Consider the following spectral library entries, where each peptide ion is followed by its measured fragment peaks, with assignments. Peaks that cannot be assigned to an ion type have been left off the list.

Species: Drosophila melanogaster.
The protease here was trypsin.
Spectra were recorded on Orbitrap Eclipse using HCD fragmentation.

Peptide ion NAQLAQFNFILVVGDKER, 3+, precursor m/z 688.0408
{"mz": 157.097, "i": 6} <int. VG>
{"mz": 158.092, "i": 27} <a2>
{"mz": 175.119, "i": 15} <y1>
{"mz": 185.128, "i": 5} <int. LA>
{"mz": 185.165, "i": 7} <int. LV-28>
{"mz": 186.087, "i": 22} <b2>
{"mz": 200.103, "i": 29} <int. AQ>
{"mz": 213.160, "i": 4} <int. LV>
{"mz": 214.155, "i": 9} <int. QL-28>
{"mz": 233.165, "i": 6} <int. FI-28>
{"mz": 242.150, "i": 11} <int. QL>
{"mz": 248.139, "i": 4} <int. QF-28>
{"mz": 261.160, "i": 4} <int. FI>
{"mz": 262.119, "i": 12} <int. FN>
{"mz": 276.135, "i": 5} <int. QF>
{"mz": 297.120, "i": 15} <b3-17>
{"mz": 313.187, "i": 16} <int. AQL>
{"mz": 314.146, "i": 62} <b3>
{"mz": 352.190, "i": 5} <y6^2+>
{"mz": 375.203, "i": 6} <int. NFI>
{"mz": 390.177, "i": 5} <int. QFN>
{"mz": 409.187, "i": 9} <int. FNF>
{"mz": 427.230, "i": 12} <b4>
{"mz": 432.257, "i": 24} <y3>
{"mz": 458.266, "i": 5} <y8^2+>
{"mz": 522.271, "i": 5} <int. FNFI>
{"mz": 547.285, "i": 5} <y4>
{"mz": 604.305, "i": 51} <y5>
{"mz": 645.365, "i": 7} <y11^2+>
{"mz": 703.373, "i": 67} <y6>
{"mz": 718.898, "i": 18} <y12^2+>
{"mz": 773.923, "i": 9} <y13-18^2+>
{"mz": 774.418, "i": 15} <y13-17^2+>
{"mz": 782.928, "i": 11} <y13^2+>
{"mz": 802.442, "i": 64} <y7>
{"mz": 809.935, "i": 6} <y14-17^2+>
{"mz": 818.446, "i": 29} <y14^2+>
{"mz": 874.987, "i": 12} <y15^2+>
{"mz": 875.488, "i": 15} <y15^2+ 13C>
{"mz": 898.502, "i": 4} <y8-17>
{"mz": 915.525, "i": 100} <y8>
{"mz": 930.012, "i": 4} <y16-18^2+>
{"mz": 930.510, "i": 10} <y16-17^2+>
{"mz": 935.503, "i": 7} <b17-18^2+>
{"mz": 1028.609, "i": 46} <y9>
{"mz": 1175.678, "i": 26} <y10>
{"mz": 1272.693, "i": 6} <y11-17>
{"mz": 1289.721, "i": 28} <y11>
{"mz": 1436.789, "i": 22} <y12>
{"mz": 1635.887, "i": 5} <y14>
Posterior probability: 99%

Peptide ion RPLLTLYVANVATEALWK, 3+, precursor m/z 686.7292
{"mz": 159.091, "i": 25} <immonium W>
{"mz": 175.119, "i": 20} <b3-18^2+>
{"mz": 282.183, "i": 12} <b5-18^2+>
{"mz": 285.156, "i": 14} <int. VAN>
{"mz": 333.192, "i": 30} <y2>
{"mz": 338.729, "i": 10} <b6-18^2+>
{"mz": 429.266, "i": 20} <b7^2+>
{"mz": 446.274, "i": 13} <y3>
{"mz": 478.800, "i": 24} <b8^2+>
{"mz": 517.314, "i": 13} <y4>
{"mz": 571.339, "i": 9} <b10^2+>
{"mz": 581.378, "i": 15} <b5>
{"mz": 620.872, "i": 23} <b11^2+>
{"mz": 694.460, "i": 62} <b6>
{"mz": 747.403, "i": 36} <y6>
{"mz": 818.440, "i": 81} <y7>
{"mz": 829.530, "i": 11} <a7>
{"mz": 857.522, "i": 100} <b7>
{"mz": 917.506, "i": 18} <y8>
{"mz": 956.590, "i": 42} <b8>
{"mz": 999.638, "i": 11} <a9>
{"mz": 1027.626, "i": 27} <b9>
{"mz": 1031.550, "i": 31} <y9>
{"mz": 1085.562, "i": 12} <y10-17>
{"mz": 1102.588, "i": 17} <y10>
{"mz": 1141.670, "i": 38} <b10>
Posterior probability: 99%